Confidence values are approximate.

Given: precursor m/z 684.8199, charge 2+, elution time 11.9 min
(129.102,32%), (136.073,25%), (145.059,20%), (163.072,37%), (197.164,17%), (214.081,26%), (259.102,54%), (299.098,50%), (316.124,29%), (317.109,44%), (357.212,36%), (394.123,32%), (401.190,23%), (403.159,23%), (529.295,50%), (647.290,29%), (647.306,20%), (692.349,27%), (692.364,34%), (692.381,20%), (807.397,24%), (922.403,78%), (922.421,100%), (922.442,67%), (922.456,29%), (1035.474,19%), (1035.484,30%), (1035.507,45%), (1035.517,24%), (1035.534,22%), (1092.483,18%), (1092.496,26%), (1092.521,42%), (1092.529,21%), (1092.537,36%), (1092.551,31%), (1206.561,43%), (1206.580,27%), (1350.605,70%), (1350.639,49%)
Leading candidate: KLDTAYDDLGNSG (0.99)
PTMs: none
Formula: C57H89N15O24
Theoretical neutral mass: 1367.6205 Da
Precursor mass error: +3.5 ppm
Bond coverage: 9 of 12
Source protein: Dipeptidyl peptidase 1 (CTSC, P53634)
Protein positions: 70-82
Taxon: Homo sapiens
Measured neutral mass: 1367.625 Da
Annotated peaks:
163.072: y2
357.212: b3
529.295: b5
692.364: b6
807.397: b7
922.421: b8
1035.507: b9
1092.521: b10
1206.561: b11
647.306: b12++
145.059: y2-H2O
259.102: y3-H2O
316.124: y4-H2O
317.109: y4-NH3
394.123: int YDD
136.073: imm. Y

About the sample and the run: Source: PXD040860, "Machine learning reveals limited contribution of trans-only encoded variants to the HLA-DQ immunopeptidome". The biological material was derived from Homo sapiens. Protease: none. Measured on TripleTOF 5600.